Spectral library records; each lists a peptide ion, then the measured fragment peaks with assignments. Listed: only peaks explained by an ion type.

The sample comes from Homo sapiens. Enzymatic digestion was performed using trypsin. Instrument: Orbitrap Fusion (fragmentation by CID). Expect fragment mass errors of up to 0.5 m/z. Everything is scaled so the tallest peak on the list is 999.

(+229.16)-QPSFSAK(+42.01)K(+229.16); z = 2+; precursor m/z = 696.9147
330.26 164 a1
358.20 404 b1
376.22 98 y1
518.31 100 y7^2
542.32 30 b3
546.30 79 y2
617.30 71 y3
661.32 39 a4
688.15 210 precursor-H2O^2
689.41 42 b4
704.65 80 y4
776.27 43 b5
847.44 32 b6
851.52 53 y5
938.59 43 y6
1035.66 999 y7
1036.75 71 y7 isotope
Certainty: high